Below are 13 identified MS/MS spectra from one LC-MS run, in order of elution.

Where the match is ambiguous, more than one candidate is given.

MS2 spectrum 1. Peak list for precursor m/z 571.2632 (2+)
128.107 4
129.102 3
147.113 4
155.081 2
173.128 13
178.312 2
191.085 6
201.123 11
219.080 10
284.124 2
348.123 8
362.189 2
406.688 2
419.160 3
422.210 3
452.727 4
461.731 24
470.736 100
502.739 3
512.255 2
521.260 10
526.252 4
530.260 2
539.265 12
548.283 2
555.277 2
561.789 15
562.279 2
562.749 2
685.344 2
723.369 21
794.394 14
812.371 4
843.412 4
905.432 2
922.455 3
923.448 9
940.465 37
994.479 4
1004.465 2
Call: M(+15.99)AEAPAGSYTK
P(correct): 99%
Not ruled out: n/a
Modifications: oxidation on M1 | Formula: C48H76N12O18S | Theoretical neutral mass: 1140.5121 Da
Labelled peaks:
mz,ion
147.113,y1
555.277,y5
723.369,y7
362.189,y7++
923.448,y9
994.479,y10
219.080,b2
348.123,b3
419.160,b4
129.102,y1-H2O
905.432,y9-H2O
155.081,b2-CH4SO
284.124,b3-CH4SO
191.085,a2
539.265,prec-CH4SO++
562.749,prec-NH3++

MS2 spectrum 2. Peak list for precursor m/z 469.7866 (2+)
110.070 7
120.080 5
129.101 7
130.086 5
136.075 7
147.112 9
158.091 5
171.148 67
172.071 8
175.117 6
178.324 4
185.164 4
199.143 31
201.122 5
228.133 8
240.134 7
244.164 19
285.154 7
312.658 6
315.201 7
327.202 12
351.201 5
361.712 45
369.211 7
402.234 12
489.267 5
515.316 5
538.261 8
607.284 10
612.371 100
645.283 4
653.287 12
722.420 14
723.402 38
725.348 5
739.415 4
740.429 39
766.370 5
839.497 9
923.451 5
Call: VVQPLSAPK
P(correct): 99%
Not ruled out: n/a
Modifications: none | Formula: C43H75N11O12 | Theoretical neutral mass: 937.5597 Da
Labelled peaks:
mz,ion
147.112,y1
244.164,y2
315.201,y3
402.234,y4
515.316,y5
612.371,y6
740.429,y7
839.497,y8
199.143,b2
327.202,b3
129.101,y1-H2O
130.086,y1-NH3
722.420,y7-H2O
723.402,y7-NH3
361.712,y7-H2O++
171.148,a2
201.122,internal LS
228.133,internal VQ
369.211,internal PLSA

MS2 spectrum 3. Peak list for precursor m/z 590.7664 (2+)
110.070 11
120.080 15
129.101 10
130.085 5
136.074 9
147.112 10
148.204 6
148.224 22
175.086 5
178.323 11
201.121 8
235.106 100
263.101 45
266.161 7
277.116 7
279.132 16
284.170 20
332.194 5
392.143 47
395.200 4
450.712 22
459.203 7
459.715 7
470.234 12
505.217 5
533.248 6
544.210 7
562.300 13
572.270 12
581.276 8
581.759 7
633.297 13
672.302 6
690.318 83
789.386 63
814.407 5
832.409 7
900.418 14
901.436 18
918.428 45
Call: DFEVGYGEHK
P(correct): 99%
Not ruled out: n/a
Modifications: none | Formula: C53H73N13O18 | Theoretical neutral mass: 1179.5197 Da
Labelled peaks:
mz,ion
147.112,y1
284.170,y2
470.234,y4
633.297,y5
690.318,y6
789.386,y7
395.200,y7++
918.428,y8
459.715,y8++
533.248,y9++
263.101,b2
392.143,b3
129.101,y1-H2O
130.085,y1-NH3
266.161,y2-H2O
672.302,y6-H2O
900.418,y8-H2O
450.712,y8-H2O++
235.106,a2
581.759,prec-H2O++
277.116,internal FE
110.070,imm(H)
120.080,imm(F)
136.074,imm(Y)

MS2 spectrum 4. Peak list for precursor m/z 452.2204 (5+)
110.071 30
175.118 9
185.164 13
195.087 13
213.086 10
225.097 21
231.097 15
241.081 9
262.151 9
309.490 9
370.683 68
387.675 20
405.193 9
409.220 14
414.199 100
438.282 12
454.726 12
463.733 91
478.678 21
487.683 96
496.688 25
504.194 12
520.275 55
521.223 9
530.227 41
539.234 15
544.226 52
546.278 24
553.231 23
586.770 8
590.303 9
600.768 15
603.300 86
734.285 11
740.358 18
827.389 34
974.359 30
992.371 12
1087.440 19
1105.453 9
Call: EETEGHHGDILIVSHGHFSR
P(correct): 99%
Not ruled out: n/a
Modifications: none | Formula: C97H145N31O32 | Theoretical neutral mass: 2256.0672 Da
Labelled peaks:
mz,ion
175.118,y1
262.151,y2
409.220,y3
546.278,y4
603.300,y5
740.358,y6
370.683,y6++
827.389,y7
414.199,y7++
463.733,y8++
309.490,y8+++
520.275,y9++
590.303,y16+++
992.371,b9
496.688,b9++
1105.453,b10
553.231,b10++
405.193,y7-H2O++
454.726,y8-H2O++
241.081,b2-H2O
974.359,b9-H2O
487.683,b9-H2O++
1087.440,b10-H2O
544.226,b10-H2O++
600.768,b11-H2O++
231.097,a2
195.087,internal GH
225.097,internal SH
110.071,imm(H)

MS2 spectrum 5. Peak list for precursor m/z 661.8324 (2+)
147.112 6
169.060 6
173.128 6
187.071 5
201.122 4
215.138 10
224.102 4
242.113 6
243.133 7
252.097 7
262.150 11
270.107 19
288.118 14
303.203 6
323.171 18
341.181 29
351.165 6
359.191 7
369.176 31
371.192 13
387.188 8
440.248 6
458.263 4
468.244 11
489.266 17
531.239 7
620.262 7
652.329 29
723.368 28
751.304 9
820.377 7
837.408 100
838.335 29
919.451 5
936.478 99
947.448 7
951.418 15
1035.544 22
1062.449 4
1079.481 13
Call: EGTVVNAYGEGVK
P(correct): 99%
Not ruled out: n/a
Modifications: none | Formula: C57H91N15O21 | Theoretical neutral mass: 1321.6514 Da | Source protein: SacI homology domain-domain containing protein (FGENESH: predicted gene_7.346, A0A0K3CHX6)
Labelled peaks:
mz,ion
147.112,y1
303.203,y3
489.266,y5
652.329,y6
723.368,y7
837.408,y8
936.478,y9
1035.544,y10
187.071,b2
288.118,b3
387.188,b4
820.377,y8-NH3
919.451,y9-NH3
169.060,b2-H2O
270.107,b3-H2O
369.176,b4-H2O
468.244,b5-H2O
359.191,a4
173.128,internal TV-CO
201.122,internal TV

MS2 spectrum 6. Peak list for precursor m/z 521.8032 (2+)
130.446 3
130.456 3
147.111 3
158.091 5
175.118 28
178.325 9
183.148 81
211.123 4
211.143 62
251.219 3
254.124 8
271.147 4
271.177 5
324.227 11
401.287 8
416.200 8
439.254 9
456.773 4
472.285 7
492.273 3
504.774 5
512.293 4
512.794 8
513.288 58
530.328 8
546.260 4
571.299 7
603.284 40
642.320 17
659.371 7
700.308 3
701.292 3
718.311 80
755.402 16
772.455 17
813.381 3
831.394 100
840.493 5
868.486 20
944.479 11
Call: NRLEEILR
P(correct): 99%
Not ruled out: n/a
Modifications: none | Formula: C44H79N15O14 | Theoretical neutral mass: 1041.5931 Da
Labelled peaks:
mz,ion
175.118,y1
401.287,y3
530.328,y4
659.371,y5
772.455,y6
271.147,b2
642.320,b5
755.402,b6
868.486,b7
158.091,y1-NH3
271.177,y2-NH3
254.124,b2-NH3
840.493,a7
512.794,prec-H2O++
513.288,prec-NH3++

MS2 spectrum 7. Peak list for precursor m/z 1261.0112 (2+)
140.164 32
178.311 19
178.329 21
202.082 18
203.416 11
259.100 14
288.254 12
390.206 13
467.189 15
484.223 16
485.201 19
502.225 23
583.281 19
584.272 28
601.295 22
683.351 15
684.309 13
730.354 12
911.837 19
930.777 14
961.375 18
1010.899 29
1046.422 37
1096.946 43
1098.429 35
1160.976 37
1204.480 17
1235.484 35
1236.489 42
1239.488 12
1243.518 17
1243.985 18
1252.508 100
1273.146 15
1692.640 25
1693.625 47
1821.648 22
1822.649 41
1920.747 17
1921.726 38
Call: NSGATAVVEGC(+125.05)GDHGC(+125.05)EYMTGGR
P(correct): 90%
Not ruled out: n/a
Modifications: N-ethylmaleimide on C11 and N-ethylmaleimide on C16 | Formula: C101H153N31O39S3 | Theoretical neutral mass: 2520.0104 Da
Labelled peaks:
mz,ion
390.206,y4
684.309,y6
1098.429,y9
1235.484,y10
1692.640,y14
1821.648,y15
1920.747,y16
202.082,b2
259.100,b3
502.225,b6
601.295,b7
484.223,b6-H2O
485.201,b6-NH3
583.281,b7-H2O
584.272,b7-NH3
1252.508,prec-NH3++
1236.489,y10 iso1
1822.649,y15 iso1

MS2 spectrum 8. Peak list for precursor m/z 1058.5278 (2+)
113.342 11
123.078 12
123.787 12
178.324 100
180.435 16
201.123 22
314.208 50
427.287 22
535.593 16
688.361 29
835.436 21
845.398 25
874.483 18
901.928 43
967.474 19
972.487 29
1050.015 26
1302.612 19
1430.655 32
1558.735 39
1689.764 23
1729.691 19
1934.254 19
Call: SIIIMQQNSEHFEEGVVR
P(correct): 99%
Not ruled out: n/a
Modifications: none | Formula: C91H146N26O30S | Theoretical neutral mass: 2115.0419 Da
Labelled peaks:
mz,ion
688.361,y6
835.436,y7
972.487,y8
1302.612,y11
1430.655,y12
1558.735,y13
1689.764,y14
845.398,y14++
901.928,y15++
201.123,b2
314.208,b3
427.287,b4
1050.015,prec-NH3++

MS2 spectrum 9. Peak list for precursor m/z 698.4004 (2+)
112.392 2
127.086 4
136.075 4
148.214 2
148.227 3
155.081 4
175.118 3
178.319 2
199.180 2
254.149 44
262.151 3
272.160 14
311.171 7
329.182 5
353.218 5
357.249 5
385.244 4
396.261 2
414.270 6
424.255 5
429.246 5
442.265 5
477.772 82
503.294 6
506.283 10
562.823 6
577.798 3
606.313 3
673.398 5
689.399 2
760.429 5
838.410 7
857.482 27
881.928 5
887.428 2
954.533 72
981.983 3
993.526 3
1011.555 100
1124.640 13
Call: ASLLGPPSGLGALSR
P(correct): 99%
Not ruled out: n/a
Modifications: none | Formula: C61H106N18O19 | Theoretical neutral mass: 1394.7882 Da | Source protein: Mannose-6-phosphate isomerase (FGENESH: predicted gene_9.255, A0A0K3CJB9)
Labelled peaks:
mz,ion
175.118,y1
262.151,y2
503.294,y5
673.398,y7
760.429,y8
857.482,y9
429.246,y9++
954.533,y10
477.772,y10++
1011.555,y11
506.283,y11++
1124.640,y12
562.823,y12++
272.160,b3
385.244,b4
442.265,b5
254.149,b3-H2O
424.255,b5-H2O
357.249,a4
414.270,a5
689.399,prec-H2O++
127.086,internal GP-CO
155.081,internal GP
329.182,internal GALS

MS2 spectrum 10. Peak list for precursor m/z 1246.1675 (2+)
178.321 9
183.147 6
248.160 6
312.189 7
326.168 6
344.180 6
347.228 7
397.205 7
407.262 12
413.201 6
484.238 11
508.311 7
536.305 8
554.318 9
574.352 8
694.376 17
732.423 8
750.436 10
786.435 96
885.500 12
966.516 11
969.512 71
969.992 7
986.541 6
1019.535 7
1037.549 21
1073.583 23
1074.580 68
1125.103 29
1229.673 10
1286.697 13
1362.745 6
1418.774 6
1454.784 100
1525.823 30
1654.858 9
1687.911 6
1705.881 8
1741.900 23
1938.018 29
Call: EITPLPVSEAPAGGVSTVPDQVVTK
P(correct): 98%
Not ruled out: n/a
Modifications: none | Formula: C110H183N27O38 | Theoretical neutral mass: 2490.3217 Da
Labelled peaks:
mz,ion
248.160,y2
347.228,y3
574.352,y5
786.435,y7
885.500,y8
986.541,y9
1073.583,y10
1229.673,y12
1286.697,y13
1454.784,y15
1525.823,y16
1654.858,y17
1741.900,y18
1938.018,y20
969.512,y20++
1074.580,y22++
1125.103,y23++
344.180,b3
554.318,b5
750.436,b7
966.516,b9
1037.549,b10
1705.881,b18
326.168,b3-H2O
536.305,b5-H2O
732.423,b7-H2O
1019.535,b10-H2O
312.189,internal ITP
407.262,internal PLPV
413.201,internal PVSE
484.238,internal PVSEA

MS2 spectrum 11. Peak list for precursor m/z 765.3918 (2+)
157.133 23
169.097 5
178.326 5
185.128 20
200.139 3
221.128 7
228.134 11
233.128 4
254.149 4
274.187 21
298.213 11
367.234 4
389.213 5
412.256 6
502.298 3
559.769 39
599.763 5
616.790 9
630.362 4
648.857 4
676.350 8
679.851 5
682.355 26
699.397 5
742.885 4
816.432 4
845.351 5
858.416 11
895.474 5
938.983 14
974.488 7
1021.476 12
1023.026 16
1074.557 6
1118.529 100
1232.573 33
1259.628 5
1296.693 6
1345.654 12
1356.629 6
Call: AILNPYC(+125.05)QIDVR
P(correct): 99%
Not ruled out: n/a
Modifications: N-ethylmaleimide on C7 | Formula: C68H108N18O20S | Theoretical neutral mass: 1528.7708 Da
Labelled peaks:
mz,ion
274.187,y2
389.213,y3
502.298,y4
630.362,y5
858.416,y6
1021.476,y7
1118.529,y8
559.769,y8++
1232.573,y9
616.790,y9++
1345.654,y10
185.128,b2
298.213,b3
412.256,b4
157.133,a2
200.139,internal LN-CO
228.134,internal LN
845.351,internal PYC(+125.05)QID

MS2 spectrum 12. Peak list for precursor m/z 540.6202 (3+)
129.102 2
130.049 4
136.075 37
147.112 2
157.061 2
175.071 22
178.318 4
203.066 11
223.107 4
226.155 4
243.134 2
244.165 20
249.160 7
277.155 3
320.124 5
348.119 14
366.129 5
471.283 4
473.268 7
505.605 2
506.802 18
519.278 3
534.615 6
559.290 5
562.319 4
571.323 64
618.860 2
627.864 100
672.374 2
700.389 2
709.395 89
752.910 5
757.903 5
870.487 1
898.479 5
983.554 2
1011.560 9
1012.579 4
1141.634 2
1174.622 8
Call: DSYLEALRLPSMPK
P(correct): 99%
Not ruled out: n/a
Modifications: none | Formula: C72H118N18O22S | Theoretical neutral mass: 1618.8389 Da
Labelled peaks:
mz,ion
147.112,y1
244.165,y2
559.290,y5
672.374,y6
471.283,y8++
506.802,y9++
1141.634,y10
571.323,y10++
627.864,y11++
709.395,y12++
473.268,y12+++
752.910,y13++
203.066,b2
366.129,b3
129.102,y1-H2O
226.155,y2-H2O
223.107,y4-NH3++
562.319,y10-H2O++
618.860,y11-H2O++
700.389,y12-H2O++
348.119,b3-H2O
175.071,a2
534.615,prec-H2O+++
243.134,internal LE
249.160,internal YL-CO
277.155,internal YL
136.075,imm(Y)

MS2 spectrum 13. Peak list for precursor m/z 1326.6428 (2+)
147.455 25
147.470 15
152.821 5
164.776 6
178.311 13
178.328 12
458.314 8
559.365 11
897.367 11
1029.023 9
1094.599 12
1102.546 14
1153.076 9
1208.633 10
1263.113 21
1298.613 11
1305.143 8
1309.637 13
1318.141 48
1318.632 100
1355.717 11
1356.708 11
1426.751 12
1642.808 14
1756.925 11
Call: GAGYTFGQDISEAFNHNNGLTLVAR
P(correct): 90%
Not ruled out: n/a
Modifications: none | Formula: C116H174N34O38 | Theoretical neutral mass: 2651.2728 Da
Labelled peaks:
mz,ion
458.314,y4
559.365,y5
1094.599,y10
1208.633,y11
1355.717,y12
1426.751,y13
1642.808,y15
897.367,b9
1318.141,prec-NH3++
1318.632,prec-NH3++ iso1
1356.708,y12 iso1

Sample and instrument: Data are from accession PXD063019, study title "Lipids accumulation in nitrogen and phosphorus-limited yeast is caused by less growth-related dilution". Organisms in this study: Yarrowia lipolytica and Rhodotorula toruloides. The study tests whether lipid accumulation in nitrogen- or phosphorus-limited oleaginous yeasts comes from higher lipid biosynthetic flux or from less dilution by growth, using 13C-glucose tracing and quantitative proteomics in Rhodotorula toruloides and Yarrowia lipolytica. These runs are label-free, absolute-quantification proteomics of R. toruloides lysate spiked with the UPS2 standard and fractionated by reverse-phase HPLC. Conditions of this sample: strain: IFO0880; material: cells; method: label-free data-dependent acquisition, Orbitrap Fusion Lumos. Digestion: trypsin. The method of fragmentation was HCD.